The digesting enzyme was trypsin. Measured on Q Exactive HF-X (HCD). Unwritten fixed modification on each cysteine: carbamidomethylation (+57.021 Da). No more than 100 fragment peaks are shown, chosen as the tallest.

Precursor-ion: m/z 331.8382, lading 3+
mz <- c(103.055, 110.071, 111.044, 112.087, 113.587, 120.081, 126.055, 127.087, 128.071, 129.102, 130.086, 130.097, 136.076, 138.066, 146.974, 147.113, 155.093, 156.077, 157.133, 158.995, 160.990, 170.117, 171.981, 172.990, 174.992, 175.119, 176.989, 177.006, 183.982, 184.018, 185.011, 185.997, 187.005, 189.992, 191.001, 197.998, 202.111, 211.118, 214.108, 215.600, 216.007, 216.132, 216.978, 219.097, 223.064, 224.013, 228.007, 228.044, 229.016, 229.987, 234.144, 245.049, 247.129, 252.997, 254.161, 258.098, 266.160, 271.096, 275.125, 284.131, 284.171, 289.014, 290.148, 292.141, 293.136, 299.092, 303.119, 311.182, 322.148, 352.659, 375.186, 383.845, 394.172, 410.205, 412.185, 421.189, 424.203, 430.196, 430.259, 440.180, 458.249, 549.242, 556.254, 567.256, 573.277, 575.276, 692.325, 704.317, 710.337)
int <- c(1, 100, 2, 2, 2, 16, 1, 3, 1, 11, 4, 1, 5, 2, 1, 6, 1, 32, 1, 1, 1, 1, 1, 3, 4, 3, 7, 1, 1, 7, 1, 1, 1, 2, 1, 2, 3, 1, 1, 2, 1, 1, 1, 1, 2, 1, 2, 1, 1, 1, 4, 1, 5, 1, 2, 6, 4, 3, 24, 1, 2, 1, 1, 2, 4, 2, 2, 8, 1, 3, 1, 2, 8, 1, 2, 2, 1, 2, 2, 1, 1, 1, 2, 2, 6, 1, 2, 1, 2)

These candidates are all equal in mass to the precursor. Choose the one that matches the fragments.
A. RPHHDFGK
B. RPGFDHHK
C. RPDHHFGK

B, RPGFDHHK. Number of matched b and y ions: 3 for A, 9 for B and 3 for C.

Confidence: firm
Matched peaks: 110.071 is immonium H; 112.087 is immonium R-NH3; 120.081 is immonium F; 129.102 is y1-H2O+; 130.086 is y1-NH3+; 147.113 is y1+; 211.118 is y3++; 247.129 is int(HH-CO); 254.161 is b2+; 266.160 is y2-H2O+; 275.125 is int(HH); 284.171 is y2+; 311.182 is b3+; 424.203 is b7++; 430.259 is a4+; 458.249 is b4+; 556.254 is b5-NH3+; 573.277 is b5+; 692.325 is b6-H2O+; 710.337 is b6+